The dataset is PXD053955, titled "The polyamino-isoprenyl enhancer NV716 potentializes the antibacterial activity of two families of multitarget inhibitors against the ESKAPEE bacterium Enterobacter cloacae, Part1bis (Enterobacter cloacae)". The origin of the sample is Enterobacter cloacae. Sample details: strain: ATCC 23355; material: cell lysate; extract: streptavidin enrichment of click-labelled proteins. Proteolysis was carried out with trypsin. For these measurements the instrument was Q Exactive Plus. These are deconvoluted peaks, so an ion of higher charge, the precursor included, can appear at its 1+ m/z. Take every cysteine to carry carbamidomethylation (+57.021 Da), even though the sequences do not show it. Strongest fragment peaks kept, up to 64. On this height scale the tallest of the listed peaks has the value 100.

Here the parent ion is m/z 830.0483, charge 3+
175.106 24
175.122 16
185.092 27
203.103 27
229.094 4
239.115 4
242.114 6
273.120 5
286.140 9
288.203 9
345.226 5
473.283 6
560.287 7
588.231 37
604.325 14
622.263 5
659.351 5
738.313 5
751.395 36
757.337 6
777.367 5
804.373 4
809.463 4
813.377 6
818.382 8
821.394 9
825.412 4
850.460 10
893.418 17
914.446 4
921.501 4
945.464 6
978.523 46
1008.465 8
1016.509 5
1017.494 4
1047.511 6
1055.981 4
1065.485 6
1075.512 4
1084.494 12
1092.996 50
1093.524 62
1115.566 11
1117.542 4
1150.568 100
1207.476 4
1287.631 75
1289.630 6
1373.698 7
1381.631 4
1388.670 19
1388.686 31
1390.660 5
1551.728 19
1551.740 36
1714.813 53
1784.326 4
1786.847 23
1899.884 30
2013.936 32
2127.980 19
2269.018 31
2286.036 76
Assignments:
y1: 175.122
y3: 345.226
y4: 473.283
y5: 604.325
y6: 751.395
y7: 850.460
y8: 921.501
y9: 978.523
y11: 1150.568
y12: 1287.631
y13: 1388.670
y14: 1551.740
y15: 1714.813
y16^2+: 893.418
y17: 1899.884
y18: 2013.936
y19: 2127.980
y20^2+: 1092.996
y21: 2286.036
b2: 203.103
y19-NH3^2+: 1055.981
y20-NH3^2+: 1084.494
y21-NH3: 2269.018
b2-H2O: 185.092
b3-H2O: 286.140
a2: 175.106
internal NN: 229.094
internal TH: 239.115
internal TGN: 273.120
Call: TTTGNNNAYYTHGN(deam)GAVFMQAVR 0.98
PTMs: deamidation on N14
Chemical formula: C106H158N32O36S
Intensity explained: 70%
Cleavages seen: 19 of 22
Protein's organism: Enterobacter cloacae
Measured neutral mass: 2487.123 Da